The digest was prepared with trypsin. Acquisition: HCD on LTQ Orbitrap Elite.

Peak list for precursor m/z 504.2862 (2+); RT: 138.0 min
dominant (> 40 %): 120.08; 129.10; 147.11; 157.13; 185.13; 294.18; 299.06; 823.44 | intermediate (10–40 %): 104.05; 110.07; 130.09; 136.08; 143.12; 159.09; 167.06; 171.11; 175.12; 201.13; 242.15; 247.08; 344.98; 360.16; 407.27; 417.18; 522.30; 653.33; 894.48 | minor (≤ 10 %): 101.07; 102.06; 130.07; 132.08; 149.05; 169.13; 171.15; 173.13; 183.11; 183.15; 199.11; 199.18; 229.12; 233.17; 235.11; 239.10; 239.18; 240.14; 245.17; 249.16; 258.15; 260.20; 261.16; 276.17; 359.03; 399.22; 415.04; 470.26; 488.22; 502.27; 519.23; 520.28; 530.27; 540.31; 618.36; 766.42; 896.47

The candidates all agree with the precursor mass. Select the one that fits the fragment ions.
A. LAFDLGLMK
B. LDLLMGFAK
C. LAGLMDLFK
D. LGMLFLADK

Answer C: LAGLMDLFK. How many b and y ions does each candidate match? 4 for A, 3 for B, 10 for C and 3 for D.

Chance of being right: 99%
Marked peaks: 147.11 y1, 294.18 y2, 407.27 y3, 522.30 y4, 653.33 y5, 766.42 y6, 823.44 y7, 894.48 y8, 185.13 b2, 242.15 b3, 129.10 y1-H2O, 130.09 y1-NH3, 276.17 y2-H2O, 157.13 a2, 143.12 int GL-CO, 171.11 int GL, 201.13 int DL-CO, 229.12 int DL, 233.17 int LF-CO, 247.08 int MD, 261.16 int LF, 360.16 int LMD, 417.18 int GLMD, 104.05 immonium M, 120.08 immonium F